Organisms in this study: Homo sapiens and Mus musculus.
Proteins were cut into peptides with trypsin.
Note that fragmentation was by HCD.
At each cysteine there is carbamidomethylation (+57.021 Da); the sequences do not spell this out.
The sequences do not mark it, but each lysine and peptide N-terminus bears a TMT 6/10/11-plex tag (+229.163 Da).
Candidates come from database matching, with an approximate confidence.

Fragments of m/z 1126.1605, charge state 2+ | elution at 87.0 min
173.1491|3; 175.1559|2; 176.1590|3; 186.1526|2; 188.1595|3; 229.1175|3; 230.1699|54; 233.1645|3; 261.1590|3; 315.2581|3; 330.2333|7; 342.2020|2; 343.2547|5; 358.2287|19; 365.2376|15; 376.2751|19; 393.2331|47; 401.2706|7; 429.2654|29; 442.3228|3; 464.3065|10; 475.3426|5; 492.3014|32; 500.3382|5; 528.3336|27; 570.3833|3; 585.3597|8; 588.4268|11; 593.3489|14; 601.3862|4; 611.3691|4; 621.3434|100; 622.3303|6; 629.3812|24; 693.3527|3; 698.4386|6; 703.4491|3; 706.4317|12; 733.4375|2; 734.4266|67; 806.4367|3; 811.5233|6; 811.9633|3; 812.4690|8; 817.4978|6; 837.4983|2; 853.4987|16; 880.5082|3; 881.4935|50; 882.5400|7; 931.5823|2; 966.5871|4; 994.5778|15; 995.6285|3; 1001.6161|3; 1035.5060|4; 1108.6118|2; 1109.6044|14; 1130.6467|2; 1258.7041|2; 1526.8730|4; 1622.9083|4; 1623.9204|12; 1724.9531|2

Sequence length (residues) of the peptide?
The peptide has 17 residues.

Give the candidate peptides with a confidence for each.
QAVTPPGLQEAINDLVK - 99%

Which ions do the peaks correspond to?
cleaved tag = 230.1699, a1 = 330.2333, b1 = 358.2287, y1 = 376.2751, a2 = 401.2706, b2 = 429.2654, y2 = 475.3426, a3 = 500.3382, b3 = 528.3336, y3 = 588.4268, a4 = 601.3862, b4-H2O = 611.3691, y9-NH3 2+ = 621.3434, b4 = 629.3812, y4 = 703.4491, y13 2+ = 811.9633, y5 = 817.4978, b7 = 880.5082, y7 = 1001.6161

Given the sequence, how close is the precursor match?
Compared with the calculated m/z (1126.1567), the error amounts to +3.3 ppm.

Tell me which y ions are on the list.
y1, y2, y3, y4, y5, y7 and y13.

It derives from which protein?
Phosphoacetylglucosamine mutase (PGM3, O95394, Homo sapiens), residues 470 to 486 (shared; other genes: 1).

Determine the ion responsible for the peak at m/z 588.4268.
The peak at m/z 588.4268 is assigned to y3, which represents the last 3 residues (LVK), charge 1+.